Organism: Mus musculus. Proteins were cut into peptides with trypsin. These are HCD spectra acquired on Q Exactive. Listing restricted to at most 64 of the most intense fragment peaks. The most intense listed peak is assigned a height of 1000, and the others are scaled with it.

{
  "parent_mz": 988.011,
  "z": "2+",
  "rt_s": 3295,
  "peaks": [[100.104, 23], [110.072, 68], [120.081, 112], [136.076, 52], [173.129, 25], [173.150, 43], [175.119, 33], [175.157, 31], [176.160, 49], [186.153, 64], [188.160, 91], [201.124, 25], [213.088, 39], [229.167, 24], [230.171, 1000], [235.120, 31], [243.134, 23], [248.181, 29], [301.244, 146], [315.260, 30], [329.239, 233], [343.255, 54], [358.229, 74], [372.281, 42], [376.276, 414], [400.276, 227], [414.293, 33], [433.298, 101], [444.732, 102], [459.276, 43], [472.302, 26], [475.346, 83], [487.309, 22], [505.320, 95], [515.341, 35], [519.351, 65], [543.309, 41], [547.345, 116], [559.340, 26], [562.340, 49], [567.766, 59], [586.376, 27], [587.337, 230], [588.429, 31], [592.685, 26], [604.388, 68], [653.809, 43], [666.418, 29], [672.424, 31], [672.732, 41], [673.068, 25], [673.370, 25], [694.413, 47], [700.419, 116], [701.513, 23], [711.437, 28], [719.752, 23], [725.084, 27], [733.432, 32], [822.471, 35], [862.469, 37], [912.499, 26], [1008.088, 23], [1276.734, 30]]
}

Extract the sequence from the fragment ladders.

Given a precursor m/z of 988.011 and a charge of 2+, the neutral mass equals 1974.007 Da.

y series | from C-terminus | start H2O + H+ (19.018):
y1 376.276: +357.258 = K(+229.16)
y2 505.320: +129.044 = E
y3 604.388: +99.068 = V
y4 733.432: +129.044 = E
y5 862.469: +129.037 = E
What is left from the last y ion to MH+: 1112.55 = a gap, left open

In the b series, reading runs from the N-terminus and begins at a proton (1.007):
b1 329.239: +328.232 = V with the terminal +229.16
b2 400.276: +71.037 = A
b3 547.345: +147.069 = F
b4 694.413: +147.068 = F
b5 822.471: +128.058 = Q

From b 822.471, y 862.469 and the neutral mass: 291.08 = a gap that could be C(+57.02) + M

That gives (tmt)-VAFFQ[gap 291.08]EEVEK(tmt); these steps do not settle the rest.

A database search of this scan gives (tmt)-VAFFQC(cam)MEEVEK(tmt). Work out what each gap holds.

291.08 Da is C(cam)M, whose residues add up to 291.071.
Calculated mass 1974.000 Da; observed 1974.007 Da.

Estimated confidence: 99%
Annotated peaks: 120.081: imm F, 230.171: whole tag, 301.244: a1, 329.239: b1, 372.281: a2, 376.276: y1, 400.276: b2, 487.309: y2-H2O, 505.320: y2, 519.351: a3, 547.345: b3, 586.376: y3-H2O, 604.388: y3, 666.418: a4, 694.413: b4, 733.432: y4, 822.471: b5, 862.469: y5